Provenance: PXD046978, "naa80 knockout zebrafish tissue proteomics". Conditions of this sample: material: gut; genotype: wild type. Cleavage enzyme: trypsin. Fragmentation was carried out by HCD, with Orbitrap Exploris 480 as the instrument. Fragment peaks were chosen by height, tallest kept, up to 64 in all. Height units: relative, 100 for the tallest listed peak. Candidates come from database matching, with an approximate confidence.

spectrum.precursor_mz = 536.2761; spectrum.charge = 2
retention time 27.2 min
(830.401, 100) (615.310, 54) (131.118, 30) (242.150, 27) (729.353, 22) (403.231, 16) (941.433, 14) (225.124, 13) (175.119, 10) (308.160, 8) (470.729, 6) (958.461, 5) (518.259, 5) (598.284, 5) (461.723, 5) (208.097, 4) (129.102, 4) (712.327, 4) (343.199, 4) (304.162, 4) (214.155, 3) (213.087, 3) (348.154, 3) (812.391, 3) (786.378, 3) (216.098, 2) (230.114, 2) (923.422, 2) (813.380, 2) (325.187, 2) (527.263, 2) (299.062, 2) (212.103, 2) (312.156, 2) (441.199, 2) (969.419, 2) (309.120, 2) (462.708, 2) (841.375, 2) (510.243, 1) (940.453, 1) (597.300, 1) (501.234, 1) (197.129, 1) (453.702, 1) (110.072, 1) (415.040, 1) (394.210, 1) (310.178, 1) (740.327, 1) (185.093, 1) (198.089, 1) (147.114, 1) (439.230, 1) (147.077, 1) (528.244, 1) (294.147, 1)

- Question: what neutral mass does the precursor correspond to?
  1070.538 Da [(m/z − 1.00728) × 2].

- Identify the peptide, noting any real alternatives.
  #1 LQTNPDVER | confident, 99%

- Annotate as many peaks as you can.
  175.119 y1
185.093 int(PD-CO)
198.089 int(TN-H2O)
212.103 int(NP)
213.087 int(PD)
214.155 a2
216.098 int(TN)
225.124 b2-NH3
230.114 int(QT)
242.150 b2
304.162 y2
308.160 y5++
312.156 int(PDV)
325.187 b3-H2O
343.199 b3
403.231 y3
439.230 b4-H2O
441.199 int(PDVE)
470.729 y8-H2O++
501.234 y4-NH3
518.259 y4
597.300 y5-H2O
598.284 y5-NH3
615.310 y5
712.327 y6-NH3
729.353 y6
812.391 y7-H2O
813.380 y7-NH3
830.401 y7
940.453 y8-H2O
941.433 y8-NH3
958.461 y8

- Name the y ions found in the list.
  y1, y2, y3, y4, y5, y6, y7 and y8.

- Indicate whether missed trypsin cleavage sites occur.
  Count: 0.

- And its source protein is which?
  Microsomal glutathione S-transferase 1 (mgst1.2, B0R1E9), residues 60 to 68.

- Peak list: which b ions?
  b2 and b3.